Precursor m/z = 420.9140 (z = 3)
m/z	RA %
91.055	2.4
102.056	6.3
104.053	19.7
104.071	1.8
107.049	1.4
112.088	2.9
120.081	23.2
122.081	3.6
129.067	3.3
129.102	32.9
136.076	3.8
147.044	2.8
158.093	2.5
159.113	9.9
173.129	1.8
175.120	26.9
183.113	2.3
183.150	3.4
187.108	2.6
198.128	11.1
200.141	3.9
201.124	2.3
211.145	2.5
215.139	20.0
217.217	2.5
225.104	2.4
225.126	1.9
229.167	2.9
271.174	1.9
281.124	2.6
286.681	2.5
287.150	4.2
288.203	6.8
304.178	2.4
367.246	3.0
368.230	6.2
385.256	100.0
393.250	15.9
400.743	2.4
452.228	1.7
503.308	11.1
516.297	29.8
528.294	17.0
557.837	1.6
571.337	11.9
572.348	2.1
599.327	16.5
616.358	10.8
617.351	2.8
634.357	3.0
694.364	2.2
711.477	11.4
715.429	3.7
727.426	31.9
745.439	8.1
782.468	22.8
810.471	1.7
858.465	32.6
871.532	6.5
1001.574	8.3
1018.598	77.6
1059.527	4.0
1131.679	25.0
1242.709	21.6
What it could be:
1) ELFRAKMPLR, probability 0.99
Chemical formula: C57H97N17O13S
Precursor mass error: +2.3 ppm
Matched intensity: 70%
Backbone bonds with an ion: 8 of 9
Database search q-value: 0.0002
Protein: DEP domain-containing protein 1B (DEPDC1B, Q8WUY9)
Protein positions: 22-31
Taxon: Homo sapiens
Order not shown by the fragments: A5-K6
Assigned peaks: 175.120 is y1, 288.203 is y2, 385.256 is y3, 516.297 is y4, 715.429 is y6, 871.532 is y7, 1018.598 is y8, 1131.679 is y9, 745.439 is b6, 158.093 is y1-NH3, 271.174 is y2-NH3, 367.246 is y3-H2O, 368.230 is y3-NH3, 1001.574 is y8-NH3, 557.837 is y9-NH3++, 225.126 is b2-H2O, 528.294 is b4-H2O, 599.327 is b5-H2O, 727.426 is b6-H2O, 858.465 is b7-H2O, 102.056 is a1, 215.139 is a2, 183.150 is int. PL-CO, 200.141 is int. AK, 211.145 is int. PL, 304.178 is int. FR, 503.308 is int. FRAK, 104.053 is imm M, 112.088 is imm R-NH3, 120.081 is imm F

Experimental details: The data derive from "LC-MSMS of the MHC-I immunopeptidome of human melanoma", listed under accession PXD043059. Sampled organism(s): Homo sapiens. Digestion: none; peptides measured without protease treatment. Data were collected on orbitrap.